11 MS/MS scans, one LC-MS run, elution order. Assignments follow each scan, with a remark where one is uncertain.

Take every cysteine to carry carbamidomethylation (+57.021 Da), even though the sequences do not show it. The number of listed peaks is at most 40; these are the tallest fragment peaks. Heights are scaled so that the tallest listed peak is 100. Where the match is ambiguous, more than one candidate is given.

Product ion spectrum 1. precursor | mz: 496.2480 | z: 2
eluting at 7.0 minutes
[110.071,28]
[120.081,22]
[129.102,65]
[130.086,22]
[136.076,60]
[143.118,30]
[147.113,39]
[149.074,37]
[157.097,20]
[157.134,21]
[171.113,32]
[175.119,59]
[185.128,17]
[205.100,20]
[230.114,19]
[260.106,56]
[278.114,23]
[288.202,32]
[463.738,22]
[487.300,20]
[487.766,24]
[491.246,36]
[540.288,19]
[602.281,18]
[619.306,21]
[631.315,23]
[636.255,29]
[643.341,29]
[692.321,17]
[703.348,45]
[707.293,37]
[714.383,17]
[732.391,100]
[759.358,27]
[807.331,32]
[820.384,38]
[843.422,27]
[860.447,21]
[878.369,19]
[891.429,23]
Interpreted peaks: 129.102 is y1-H2O; 130.086 is y1-NH3; 147.113 is y1; 260.106 is b2; 491.246 is y5; 602.281 is y6-NH3; 619.306 is y6; 714.383 is y7-H2O; 732.391 is y7; 843.422 is y8-NH3; 860.447 is y8
Possible peptides:
  MQLQGTGEK - high, 95%
Share of listed intensity explained: 34%; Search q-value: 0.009; Precursor neutral mass: 990.481 Da

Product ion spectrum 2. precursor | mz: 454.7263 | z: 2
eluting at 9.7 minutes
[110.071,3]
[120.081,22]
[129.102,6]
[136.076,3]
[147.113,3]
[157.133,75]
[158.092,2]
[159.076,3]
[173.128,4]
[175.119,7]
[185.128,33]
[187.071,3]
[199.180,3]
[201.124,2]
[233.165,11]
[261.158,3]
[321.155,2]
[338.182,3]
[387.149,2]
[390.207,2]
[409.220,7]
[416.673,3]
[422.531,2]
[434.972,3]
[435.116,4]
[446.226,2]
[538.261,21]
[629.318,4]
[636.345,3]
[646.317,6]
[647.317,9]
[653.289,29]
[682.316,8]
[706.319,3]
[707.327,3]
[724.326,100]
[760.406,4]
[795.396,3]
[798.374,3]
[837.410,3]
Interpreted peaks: 120.081 is immonium F; 147.113 is y1; 157.133 is a2; 185.128 is b2; 538.261 is y4; 647.317 is b6; 653.289 is y5; 706.319 is y6-H2O; 724.326 is y6; 837.410 is y7
Possible peptides:
  ALADFEDK - moderate, 65%
Precursor neutral mass: 907.438 Da

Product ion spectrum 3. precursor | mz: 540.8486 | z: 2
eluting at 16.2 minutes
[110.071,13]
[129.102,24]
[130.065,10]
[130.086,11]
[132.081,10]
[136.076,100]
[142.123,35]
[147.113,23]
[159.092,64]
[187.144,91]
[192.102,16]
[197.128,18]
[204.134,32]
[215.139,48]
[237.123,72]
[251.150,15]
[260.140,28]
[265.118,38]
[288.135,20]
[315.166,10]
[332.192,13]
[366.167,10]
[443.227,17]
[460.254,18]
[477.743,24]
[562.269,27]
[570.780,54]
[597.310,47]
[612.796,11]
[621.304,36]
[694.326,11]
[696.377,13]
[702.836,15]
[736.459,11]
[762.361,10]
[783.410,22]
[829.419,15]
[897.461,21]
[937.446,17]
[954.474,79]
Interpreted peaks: no assignments
Possible peptides: unidentified
Precursor neutral mass: 1079.683 Da

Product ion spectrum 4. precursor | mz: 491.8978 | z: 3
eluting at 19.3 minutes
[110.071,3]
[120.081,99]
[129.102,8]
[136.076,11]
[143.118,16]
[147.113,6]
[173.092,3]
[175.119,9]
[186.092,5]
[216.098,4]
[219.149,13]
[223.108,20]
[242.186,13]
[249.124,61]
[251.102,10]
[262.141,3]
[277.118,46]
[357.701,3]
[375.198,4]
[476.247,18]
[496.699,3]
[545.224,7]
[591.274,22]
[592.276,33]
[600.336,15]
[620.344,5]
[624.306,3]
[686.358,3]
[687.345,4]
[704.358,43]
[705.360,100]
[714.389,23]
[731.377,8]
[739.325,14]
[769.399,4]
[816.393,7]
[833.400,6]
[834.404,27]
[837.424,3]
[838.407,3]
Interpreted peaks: 110.071 is immonium H; 120.081 is immonium F; 143.118 is a2; 175.119 is y1; 496.699 is y7(2+); 545.224 is y8(2+)
Possible peptides:
  AVITPHEFDECR - low, 45%
Precursor neutral mass: 1472.672 Da
Another precursor seems to contribute: FELDTAER, 2+, precursor 490.74. Ions: 277.118 is b2; 375.198 is y3; 476.247 is y4; 591.274 is y5; 704.358 is y6; 833.400 is y7

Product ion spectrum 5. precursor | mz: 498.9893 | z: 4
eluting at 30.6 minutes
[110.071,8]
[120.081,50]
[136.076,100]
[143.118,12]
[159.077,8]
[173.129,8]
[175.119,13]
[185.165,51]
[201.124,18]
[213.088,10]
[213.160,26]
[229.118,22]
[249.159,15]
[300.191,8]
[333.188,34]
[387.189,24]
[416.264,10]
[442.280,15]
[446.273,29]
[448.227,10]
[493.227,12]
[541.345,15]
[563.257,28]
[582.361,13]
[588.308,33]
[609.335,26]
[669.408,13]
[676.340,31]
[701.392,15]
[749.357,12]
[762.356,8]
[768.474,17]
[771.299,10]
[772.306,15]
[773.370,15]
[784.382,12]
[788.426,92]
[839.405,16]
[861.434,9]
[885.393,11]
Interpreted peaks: 110.071 is immonium H; 120.081 is immonium F; 136.076 is immonium Y; 175.119 is y1; 387.189 is y6(2+); 493.227 is y8(2+); 762.356 is b7; 773.370 is y6; 861.434 is b8
Possible peptides:
  YVFHSAGVFPDPSYHNR - high, 85%
Share of listed intensity explained: 27%; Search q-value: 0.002; Precursor neutral mass: 1991.928 Da
Another precursor seems to contribute: VEVQVGLPR, 2+, precursor 498.80. Ions: 229.118 is b2; 442.280 is y4; 541.345 is y5; 669.408 is y6; 768.474 is y7

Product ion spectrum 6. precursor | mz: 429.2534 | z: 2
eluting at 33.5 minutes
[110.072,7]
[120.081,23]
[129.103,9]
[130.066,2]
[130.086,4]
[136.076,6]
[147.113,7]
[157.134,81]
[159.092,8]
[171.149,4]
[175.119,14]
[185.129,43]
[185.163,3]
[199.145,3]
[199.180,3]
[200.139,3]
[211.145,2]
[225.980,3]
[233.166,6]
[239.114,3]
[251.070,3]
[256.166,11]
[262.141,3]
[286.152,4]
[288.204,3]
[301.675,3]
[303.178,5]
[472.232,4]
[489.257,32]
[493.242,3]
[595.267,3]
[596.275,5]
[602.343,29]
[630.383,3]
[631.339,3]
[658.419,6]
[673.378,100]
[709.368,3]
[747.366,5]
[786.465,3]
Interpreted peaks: 157.134 is a2; 159.092 is immonium W; 175.119 is y1; 185.129 is b2; 256.166 is b3; 286.152 is y2-NH3; 301.675 is y4(2+); 303.178 is y2; 472.232 is y3-NH3; 489.257 is y3; 602.343 is y4; 673.378 is y5; 786.465 is y6
Possible peptides:
  ALALWQR - very high, 98%
Share of listed intensity explained: 72%; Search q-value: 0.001; Precursor neutral mass: 856.492 Da

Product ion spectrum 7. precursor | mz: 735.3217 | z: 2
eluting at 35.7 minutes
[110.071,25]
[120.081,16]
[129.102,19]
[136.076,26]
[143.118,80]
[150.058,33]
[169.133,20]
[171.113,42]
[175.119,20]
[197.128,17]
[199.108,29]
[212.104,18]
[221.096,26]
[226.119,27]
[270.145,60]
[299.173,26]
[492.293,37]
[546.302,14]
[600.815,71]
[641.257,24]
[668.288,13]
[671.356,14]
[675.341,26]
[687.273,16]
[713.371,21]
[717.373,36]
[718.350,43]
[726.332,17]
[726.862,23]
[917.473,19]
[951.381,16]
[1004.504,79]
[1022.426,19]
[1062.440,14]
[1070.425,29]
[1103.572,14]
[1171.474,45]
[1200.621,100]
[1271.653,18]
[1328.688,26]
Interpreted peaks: no assignments
Possible peptides: unknown
Precursor neutral mass: 1468.629 Da

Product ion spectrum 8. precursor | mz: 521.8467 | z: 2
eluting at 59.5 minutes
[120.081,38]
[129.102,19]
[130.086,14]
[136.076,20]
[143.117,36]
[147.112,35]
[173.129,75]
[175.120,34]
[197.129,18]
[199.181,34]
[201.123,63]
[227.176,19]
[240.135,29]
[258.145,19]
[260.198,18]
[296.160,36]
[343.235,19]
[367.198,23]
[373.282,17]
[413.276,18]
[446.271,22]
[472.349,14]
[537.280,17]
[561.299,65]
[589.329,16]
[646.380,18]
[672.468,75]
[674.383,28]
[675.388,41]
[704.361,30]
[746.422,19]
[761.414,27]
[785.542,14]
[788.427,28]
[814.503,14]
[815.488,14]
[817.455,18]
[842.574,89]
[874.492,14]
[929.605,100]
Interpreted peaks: 129.102 is y1-H2O; 130.086 is y1-NH3; 147.112 is y1; 173.129 is a2; 199.181 is int II-CO; 201.123 is b2; 227.176 is int II; 240.135 is b3-H2O; 258.145 is b3; 260.198 is y2; 373.282 is y3; 413.276 is y8-NH3(2+); 472.349 is y4; 672.468 is y6; 785.542 is y7; 842.574 is y8; 929.605 is y9
Possible peptides:
  LSGISLVIIK - very high, 99%
Share of listed intensity explained: 52%; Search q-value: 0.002; Precursor neutral mass: 1041.679 Da

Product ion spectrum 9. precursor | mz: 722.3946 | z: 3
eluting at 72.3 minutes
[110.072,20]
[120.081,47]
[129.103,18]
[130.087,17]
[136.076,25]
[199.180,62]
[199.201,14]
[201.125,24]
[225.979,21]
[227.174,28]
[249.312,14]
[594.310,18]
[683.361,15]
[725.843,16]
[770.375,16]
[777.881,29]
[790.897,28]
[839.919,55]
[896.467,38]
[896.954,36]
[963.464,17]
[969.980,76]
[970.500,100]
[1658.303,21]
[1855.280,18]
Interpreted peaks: no assignments
Possible peptides: unassigned
Precursor neutral mass: 2164.162 Da

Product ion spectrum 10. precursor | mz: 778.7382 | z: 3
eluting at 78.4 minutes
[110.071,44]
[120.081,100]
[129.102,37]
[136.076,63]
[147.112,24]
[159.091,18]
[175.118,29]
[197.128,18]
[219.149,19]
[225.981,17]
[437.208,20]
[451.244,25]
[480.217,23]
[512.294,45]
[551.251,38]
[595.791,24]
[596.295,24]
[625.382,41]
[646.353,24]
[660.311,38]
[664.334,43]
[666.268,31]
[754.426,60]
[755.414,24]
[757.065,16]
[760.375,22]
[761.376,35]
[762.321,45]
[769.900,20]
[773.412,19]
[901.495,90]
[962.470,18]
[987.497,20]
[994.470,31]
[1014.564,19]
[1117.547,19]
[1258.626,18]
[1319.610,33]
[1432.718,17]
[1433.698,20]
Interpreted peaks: no assignments
Possible peptides: no confident match
Precursor neutral mass: 2333.193 Da

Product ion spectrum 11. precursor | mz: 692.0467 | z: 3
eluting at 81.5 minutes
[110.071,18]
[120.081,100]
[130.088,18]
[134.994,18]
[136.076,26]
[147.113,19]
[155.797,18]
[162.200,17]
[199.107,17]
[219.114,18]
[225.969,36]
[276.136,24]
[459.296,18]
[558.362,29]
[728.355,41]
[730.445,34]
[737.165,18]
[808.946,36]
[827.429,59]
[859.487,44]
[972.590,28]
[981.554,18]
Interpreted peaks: no assignments
Possible peptides: no confident match
Precursor neutral mass: 2073.118 Da

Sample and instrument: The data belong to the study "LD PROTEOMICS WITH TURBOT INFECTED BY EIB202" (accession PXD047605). The sample is from Scophthalmus maximus. Conditions of this sample: material: liver lipid droplets; time: 48 hours post-injection; treatment: PBS injection (control). The proteins underwent trypsin digestion. Precursors were fragmented using HCD; instrument: Q Exactive HF.